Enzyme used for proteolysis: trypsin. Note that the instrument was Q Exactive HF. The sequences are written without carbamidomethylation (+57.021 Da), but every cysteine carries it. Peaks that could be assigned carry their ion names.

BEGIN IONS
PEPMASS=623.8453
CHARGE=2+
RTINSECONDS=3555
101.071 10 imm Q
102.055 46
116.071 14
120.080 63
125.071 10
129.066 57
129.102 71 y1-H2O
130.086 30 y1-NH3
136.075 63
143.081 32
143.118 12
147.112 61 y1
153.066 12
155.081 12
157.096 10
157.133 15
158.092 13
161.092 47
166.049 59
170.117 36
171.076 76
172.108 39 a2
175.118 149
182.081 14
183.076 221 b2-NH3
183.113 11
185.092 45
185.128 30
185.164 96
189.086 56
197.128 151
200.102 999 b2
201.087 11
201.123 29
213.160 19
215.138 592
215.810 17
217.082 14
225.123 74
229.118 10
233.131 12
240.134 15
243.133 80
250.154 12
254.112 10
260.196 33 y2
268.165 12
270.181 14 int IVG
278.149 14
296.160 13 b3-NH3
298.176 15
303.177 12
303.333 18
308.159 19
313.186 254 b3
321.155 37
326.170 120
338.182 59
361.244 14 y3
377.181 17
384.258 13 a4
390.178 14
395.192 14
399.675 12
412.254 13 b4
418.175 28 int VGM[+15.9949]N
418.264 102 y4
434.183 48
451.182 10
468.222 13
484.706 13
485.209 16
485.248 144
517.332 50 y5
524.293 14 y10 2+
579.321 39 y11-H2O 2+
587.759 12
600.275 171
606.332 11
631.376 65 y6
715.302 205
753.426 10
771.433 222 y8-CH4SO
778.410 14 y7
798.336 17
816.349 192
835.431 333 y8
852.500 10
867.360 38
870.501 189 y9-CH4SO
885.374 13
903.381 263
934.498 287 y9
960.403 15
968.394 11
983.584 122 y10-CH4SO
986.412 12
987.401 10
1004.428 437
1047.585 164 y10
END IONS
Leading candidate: AQIVGM[+15.9949]NVGTLK
Posterior probability: 0.99
Formula: C53H95N15O17S | Monoisotopic mass: 1245.6751 Da | Error: +0.8 ppm | Explained intensity: 46% | Bonds covered: 10 of 11
Likely also present: EITSTDDFYR (2+, m/z 623.78): y1 = 175.118, b2 = 243.133, y2 = 338.182, y3 = 485.248, y4 = 600.275, y5 = 715.302, y6 = 816.349, y7 = 903.381, y8 = 1004.428